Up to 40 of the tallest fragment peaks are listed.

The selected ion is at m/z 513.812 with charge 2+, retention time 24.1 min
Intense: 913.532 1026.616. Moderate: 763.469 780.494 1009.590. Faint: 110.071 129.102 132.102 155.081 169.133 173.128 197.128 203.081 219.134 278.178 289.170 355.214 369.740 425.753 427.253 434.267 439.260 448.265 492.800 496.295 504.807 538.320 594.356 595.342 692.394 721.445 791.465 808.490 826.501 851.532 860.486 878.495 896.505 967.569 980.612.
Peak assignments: y1 = 132.102 | y2 = 219.134 | b3 = 427.253 | b4++ = 278.178 | b6++ = 355.214 | b7 = 808.490 | b8++ = 448.265 | b4-NH3 = 538.320 | b5-H2O = 594.356 | b5-NH3 = 595.342 | b6-NH3 = 692.394 | b7-NH3 = 791.465 | b8-NH3 = 878.495 | b8-H2O++ = 439.260 | a7 = 780.494 | precursor-H2O++ = 504.807 | precursor = 1026.616
What it could be:
  RRNKGPVSI 0.90
PTMs: none
Monoisotopic mass: 1025.6094 Da
Matched intensity: 51%
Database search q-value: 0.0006
Protein: Splicing factor 3A subunit 1 (SF3A1, Q15459)
Position in protein: 699-707
Organism: Homo sapiens
Measured neutral mass: 1025.609 Da

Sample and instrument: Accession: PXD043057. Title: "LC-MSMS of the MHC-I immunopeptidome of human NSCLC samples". organism=Homo sapiens. Proteogenomic study of the MHC class I immunopeptidome of primary non-small cell lung cancer tumors, using sample-specific RNA-seq databases to identify MHC I-associated peptides and classify them as mutated or unmutated tumor antigens. All runs are tumor samples from individual patients, some injected twice, with no treatment or control groups. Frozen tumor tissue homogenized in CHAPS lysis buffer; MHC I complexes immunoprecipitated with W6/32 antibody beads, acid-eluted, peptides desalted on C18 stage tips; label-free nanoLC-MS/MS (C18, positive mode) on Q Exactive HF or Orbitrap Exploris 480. Enzyme field: none; sample not digested.